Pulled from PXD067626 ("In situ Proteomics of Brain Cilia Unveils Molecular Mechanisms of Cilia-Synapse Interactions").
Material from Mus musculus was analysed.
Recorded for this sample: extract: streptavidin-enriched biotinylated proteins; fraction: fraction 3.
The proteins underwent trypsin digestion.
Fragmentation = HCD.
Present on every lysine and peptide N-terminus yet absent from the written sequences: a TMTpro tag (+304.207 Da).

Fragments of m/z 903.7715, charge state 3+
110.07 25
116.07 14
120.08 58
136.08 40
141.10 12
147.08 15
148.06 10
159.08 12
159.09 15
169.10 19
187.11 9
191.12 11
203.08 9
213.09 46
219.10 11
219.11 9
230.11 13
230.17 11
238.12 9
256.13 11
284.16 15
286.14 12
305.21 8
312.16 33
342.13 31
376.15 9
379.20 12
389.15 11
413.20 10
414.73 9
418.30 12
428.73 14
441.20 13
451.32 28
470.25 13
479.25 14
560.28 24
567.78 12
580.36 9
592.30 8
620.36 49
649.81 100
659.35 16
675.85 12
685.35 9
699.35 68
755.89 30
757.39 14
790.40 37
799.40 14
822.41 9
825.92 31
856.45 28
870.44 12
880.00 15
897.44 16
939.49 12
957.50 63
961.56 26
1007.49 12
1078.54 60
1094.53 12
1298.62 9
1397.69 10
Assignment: HGEEVTPEDVLSAAMYPDVFAQ, 90%
PTMs: only the fixed ones; Error: -1.4 ppm; Bond coverage: 10 of 21; Observed mass: 2708.293 Da; Residues the ladder does not order: H1-E4, P7-E8, M15-A21
Assignments:
- 649.81: b9++
- 699.35: b10++
- 957.50: b6+
- 120.08: imm F
- 213.09: int PD
- 136.08: imm Y
- 790.40: b12-H2O++
- 312.16: int PDV
- 342.13: int PED
- 825.92: b13-H2O++
- 755.89: b11++
- 856.45: b5+
- 110.07: imm H
- 147.08: y1+
- 479.25: b6++
- 799.40: b12++
- 757.39: b4+
- 428.73: b5++
- 470.25: b6-H2O++
- 230.11: int SAA
- 441.20: int PEDV
- 939.49: b6-H2O+
- 870.44: b14++
- 379.20: b4++
- 159.08: int SA
- 191.12: int FA-CO
- 1397.69: b10+
- 219.11: int FA
- 1298.62: b9+
- 376.15: int YPD
- 592.30: b8++
- 305.21: cleaved tag